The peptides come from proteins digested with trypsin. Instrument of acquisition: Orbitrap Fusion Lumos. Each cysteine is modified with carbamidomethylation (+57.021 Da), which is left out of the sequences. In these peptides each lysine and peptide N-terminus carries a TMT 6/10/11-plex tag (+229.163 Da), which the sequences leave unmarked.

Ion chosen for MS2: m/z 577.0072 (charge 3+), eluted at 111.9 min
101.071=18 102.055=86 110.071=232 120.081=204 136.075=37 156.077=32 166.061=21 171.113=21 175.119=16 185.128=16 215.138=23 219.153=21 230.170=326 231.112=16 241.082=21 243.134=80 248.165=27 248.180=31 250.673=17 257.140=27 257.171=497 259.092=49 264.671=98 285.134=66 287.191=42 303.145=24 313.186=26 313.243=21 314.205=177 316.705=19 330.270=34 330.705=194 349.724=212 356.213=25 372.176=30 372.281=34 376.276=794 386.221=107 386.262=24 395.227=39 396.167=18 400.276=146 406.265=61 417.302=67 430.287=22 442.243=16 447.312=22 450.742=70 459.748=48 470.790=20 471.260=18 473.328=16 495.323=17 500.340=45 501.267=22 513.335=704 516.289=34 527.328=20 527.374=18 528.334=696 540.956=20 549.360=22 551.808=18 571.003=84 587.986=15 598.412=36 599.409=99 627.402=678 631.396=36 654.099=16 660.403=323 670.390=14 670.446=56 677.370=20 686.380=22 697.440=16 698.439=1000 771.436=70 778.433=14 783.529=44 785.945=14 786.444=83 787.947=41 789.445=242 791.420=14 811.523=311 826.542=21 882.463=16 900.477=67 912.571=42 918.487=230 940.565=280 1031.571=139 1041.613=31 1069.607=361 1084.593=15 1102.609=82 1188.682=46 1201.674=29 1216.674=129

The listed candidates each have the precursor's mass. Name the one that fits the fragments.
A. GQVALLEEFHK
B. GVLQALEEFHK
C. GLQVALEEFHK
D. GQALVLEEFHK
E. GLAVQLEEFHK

Chosen: C (GLQVALEEFHK). Matching b and y ions: 18 for A, 22 for B, 24 for C, 18 for D and 19 for E.

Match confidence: 0.99
Marked peaks:
imm(Q) 101.071
imm(E) 102.055
imm(H) 110.071
imm(F) 120.081
internal-VA 171.113
internal-AL 185.128
internal-LE-CO 215.138
intact tag 230.170
internal-EE-H2O 241.082
internal-LE 243.134
internal-FH-CO 257.140
y2^2+ 257.171
internal-EE 259.092
internal-FH 285.134
b1 287.191
y3^2+ 330.705
internal-LEE 372.176
a2 372.281
y1 376.276
y4-H2O^2+ 386.221
y4^2+ 395.227
b2 400.276
y5-H2O^2+ 450.742
y5^2+ 459.748
y2-H2O 495.323
a3 500.340
y2 513.335
y6^2+ 516.289
b3 528.334
y7^2+ 551.808
p-H2O^3+ 571.003
a4 599.409
b4 627.402
y3 660.403
a5 670.446
b10^2+ 677.370
b5 698.439
y4-H2O 771.436
a6 783.529
y4 789.445
b6 811.523
y5-H2O 900.477
a7 912.571
y5 918.487
b7 940.565
y6 1031.571
a8 1041.613
b8 1069.607
y7-H2O 1084.593
y7 1102.609
a9 1188.682
y8 1201.674
b9 1216.674